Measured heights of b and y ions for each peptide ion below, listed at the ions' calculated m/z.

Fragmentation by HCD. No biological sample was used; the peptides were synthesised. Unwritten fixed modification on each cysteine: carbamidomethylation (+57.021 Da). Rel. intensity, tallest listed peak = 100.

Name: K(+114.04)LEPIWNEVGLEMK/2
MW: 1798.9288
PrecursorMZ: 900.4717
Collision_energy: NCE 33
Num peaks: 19
147.113 10 y1
278.153 11 y2
356.229 21 b2
407.196 9 y3
485.272 78 b3
520.280 5 y4
577.301 33 y5
658.339 7 y11²⁺
676.370 19 y6
695.409 9 b5
805.412 12 y7
881.488 7 b6
919.455 19 y8
1105.535 35 y9
1218.619 11 y10
1223.642 4 b9
1315.672 100 y11
1444.714 28 y12
1557.798 4 y13

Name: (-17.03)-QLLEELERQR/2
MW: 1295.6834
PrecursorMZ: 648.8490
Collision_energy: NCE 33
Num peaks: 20
175.119 74 y1
225.123 7 b2
303.178 39 y2
338.207 73 b3
351.206 66 y5²⁺
415.728 100 y6²⁺
459.279 37 y3
467.250 38 b4
480.249 15 y7²⁺
536.791 20 y8²⁺
588.321 8 y4
593.333 2 y9²⁺
596.293 32 b5
701.405 8 y5
709.377 8 b6
830.448 7 y6
838.419 1 b7
959.490 6 y7
994.520 22 b8
1122.579 19 b9

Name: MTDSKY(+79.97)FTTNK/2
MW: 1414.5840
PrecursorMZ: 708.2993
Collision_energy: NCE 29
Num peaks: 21
147.113 50 y1
233.095 24 b2
261.156 41 y2
362.203 21 y3
435.154 9 b4
463.251 22 y4
491.226 7 y7²⁺
534.742 65 y8²⁺
592.255 75 y9²⁺
610.320 9 y5
642.779 100 y10²⁺
806.279 11 b6
853.349 56 y6
953.347 8 b7
981.444 13 y7
1054.395 12 b8
1068.476 43 y8
1155.443 10 b9
1183.503 43 y9
1269.486 12 b10
1284.551 12 y10

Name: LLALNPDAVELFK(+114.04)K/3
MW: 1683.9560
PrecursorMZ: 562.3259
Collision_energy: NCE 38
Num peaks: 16
147.113 55 y1
227.175 90 b2
298.213 65 b3
389.251 100 y2
411.297 11 b4
525.340 26 b5
536.319 85 y3
580.819 15 y9²⁺
649.403 58 y4
737.419 20 b7
778.446 79 y5
808.456 19 b8
877.514 40 y6
948.551 36 y7
1063.578 14 y8
1160.631 40 y9

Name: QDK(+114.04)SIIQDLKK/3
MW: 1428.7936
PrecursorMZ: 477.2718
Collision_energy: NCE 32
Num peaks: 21
147.113 24 y1
194.650 2 y3²⁺
244.093 14 b2
252.163 3 y4²⁺
275.208 28 y2
316.192 6 y5²⁺
343.677 1 b5²⁺
372.734 18 y6²⁺
388.292 29 y3
429.276 2 y7²⁺
472.792 3 y8²⁺
486.231 4 b3
503.319 55 y4
573.263 3 b4
593.861 3 y9²⁺
631.377 100 y5
686.347 11 b5
744.461 59 y6
799.431 2 b6
857.545 5 y7
944.578 7 y8

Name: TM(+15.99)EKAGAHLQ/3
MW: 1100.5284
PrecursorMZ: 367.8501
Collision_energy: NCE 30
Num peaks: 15
147.076 100 y1
249.090 24 b2
260.160 28 y2
353.165 4 b7²⁺
362.709 8 y7²⁺
378.133 9 b3
397.219 12 y3
421.695 16 b8²⁺
427.230 7 y8²⁺
468.257 8 y4
500.748 19 y9²⁺
525.278 25 y5
596.315 30 y6
705.324 7 b7
724.410 10 y7

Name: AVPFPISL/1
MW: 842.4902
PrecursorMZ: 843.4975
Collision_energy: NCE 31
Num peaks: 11
171.113 2 b2
219.134 7 y2
268.166 9 b3
332.218 2 y3
415.234 2 b4
429.271 100 y4
512.287 1 b5
576.339 9 y5
625.371 1 b6
673.392 42 y6
772.460 1 y7

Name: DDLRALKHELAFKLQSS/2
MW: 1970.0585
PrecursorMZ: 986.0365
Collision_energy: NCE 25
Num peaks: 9
562.320 12 y5
705.380 6 b12²⁺
769.428 35 b13²⁺
812.462 12 b7
825.970 41 b14²⁺
871.010 100 y15²⁺
889.999 59 b15²⁺
928.523 18 y16²⁺
933.515 24 b16²⁺

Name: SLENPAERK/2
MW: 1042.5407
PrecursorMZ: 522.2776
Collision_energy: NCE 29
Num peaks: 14
147.113 16 y1
201.123 45 b2
300.677 7 y5²⁺
303.214 10 y2
330.166 23 b3
357.698 18 y6²⁺
422.220 32 y7²⁺
432.257 4 y3
444.209 7 b4
478.762 7 y8²⁺
503.294 5 y4
600.346 100 y5
714.389 60 y6
843.432 63 y7

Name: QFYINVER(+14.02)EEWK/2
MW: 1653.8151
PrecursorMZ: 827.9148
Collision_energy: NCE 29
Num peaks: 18
147.113 28 y1
276.134 47 b2
333.192 88 y2
439.198 62 b3
552.282 7 b4
690.351 46 y10²⁺
754.862 21 b11²⁺
761.394 22 y5
763.886 18 y11²⁺
890.437 28 y6
989.505 35 y7
1103.548 100 y8
1193.595 18 b9
1216.632 66 y9
1322.638 67 b10
1379.695 75 y10
1508.717 23 b11
1526.764 8 y11

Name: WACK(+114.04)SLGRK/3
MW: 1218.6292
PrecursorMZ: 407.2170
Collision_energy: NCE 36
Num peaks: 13
147.113 5 y1
180.621 1 y3²⁺
237.163 1 y4²⁺
258.124 3 b2
303.214 3 y2
360.235 51 y3
401.748 5 y6²⁺
418.154 3 b3
473.319 35 y4
481.764 9 y7²⁺
517.282 6 y8²⁺
560.352 100 y5
802.489 20 y6

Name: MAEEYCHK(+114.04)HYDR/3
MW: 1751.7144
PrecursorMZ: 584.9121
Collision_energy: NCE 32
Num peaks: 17
175.119 17 y1
203.085 19 b2
290.146 4 y2
332.127 5 b3
453.209 10 y3
461.170 1 b4
485.236 10 y6²⁺
565.251 17 y7²⁺
590.268 23 y4
646.783 29 y8²⁺
711.304 29 y9²⁺
775.826 64 y10²⁺
811.344 100 y11²⁺
832.406 17 y5
969.465 13 y6
1129.496 6 y7
1292.559 4 y8